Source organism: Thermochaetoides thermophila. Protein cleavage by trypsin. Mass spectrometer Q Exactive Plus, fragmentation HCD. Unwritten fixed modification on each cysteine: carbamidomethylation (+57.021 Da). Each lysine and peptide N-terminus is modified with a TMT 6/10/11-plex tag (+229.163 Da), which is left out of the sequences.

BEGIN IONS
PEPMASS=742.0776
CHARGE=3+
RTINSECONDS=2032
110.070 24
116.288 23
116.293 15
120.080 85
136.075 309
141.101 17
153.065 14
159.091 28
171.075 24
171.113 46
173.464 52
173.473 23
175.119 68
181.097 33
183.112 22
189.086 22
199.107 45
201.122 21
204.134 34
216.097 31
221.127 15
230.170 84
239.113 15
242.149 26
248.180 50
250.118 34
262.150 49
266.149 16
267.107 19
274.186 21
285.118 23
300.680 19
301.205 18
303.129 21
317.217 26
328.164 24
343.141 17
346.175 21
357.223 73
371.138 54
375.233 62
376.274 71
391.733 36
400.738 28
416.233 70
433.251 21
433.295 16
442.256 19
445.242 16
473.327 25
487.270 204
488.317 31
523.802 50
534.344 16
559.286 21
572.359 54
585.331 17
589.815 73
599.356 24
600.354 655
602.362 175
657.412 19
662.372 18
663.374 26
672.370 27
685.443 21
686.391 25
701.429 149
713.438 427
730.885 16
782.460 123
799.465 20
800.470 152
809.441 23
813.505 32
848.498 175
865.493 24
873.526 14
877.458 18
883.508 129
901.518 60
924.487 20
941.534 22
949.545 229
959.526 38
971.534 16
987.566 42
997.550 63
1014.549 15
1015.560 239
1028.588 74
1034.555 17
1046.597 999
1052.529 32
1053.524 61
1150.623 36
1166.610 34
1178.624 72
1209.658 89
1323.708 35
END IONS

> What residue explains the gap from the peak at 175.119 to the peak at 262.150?
The separation is 87.031, consistent with serine (S) at residue mass 87.032.

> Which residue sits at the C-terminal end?
Arginine, symbol R.

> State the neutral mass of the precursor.
It comes to 2223.211 Da, via (m/z − 1.00728) × 3.

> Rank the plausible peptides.
ADAILSTNYPTFVNILSR, confident, 99%

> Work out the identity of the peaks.
175.119	y(1)
262.150	y(2)
375.233	y(3)
488.317	y(4)
602.362	y(5)
701.429	y(6)
848.498	y(7)
949.545	y(8)
1046.597	y(9)
523.802	y(9)++
1209.658	y(10)
1323.708	y(11)
301.205	b(1)
416.233	b(2)
487.270	b(3)
600.354	b(4)
713.438	b(5)
800.470	b(6)
901.518	b(7)
1015.560	b(8)
1178.624	b(9)
357.223	y(3)-H2O
585.331	y(5)-NH3
1028.588	y(9)-H2O
782.460	b(6)-H2O
883.508	b(7)-H2O
997.550	b(8)-H2O
572.359	a(4)
685.443	a(5)
873.526	a(7)
987.566	a(8)
1150.623	a(9)
171.075	int ST-H2O
171.113	int PT-CO
181.097	int PT-H2O
183.112	int LS-H2O
189.086	int ST
199.107	int PT
201.122	int LS
216.097	int TN
285.118	int STN-H2O
303.129	int STN
328.164	int PTF-H2O
346.175	int PTF
445.242	int PTFV
559.286	int PTFVN
672.370	int PTFVNI
120.080	Imm-F
136.075	Imm-Y
230.170	tag ion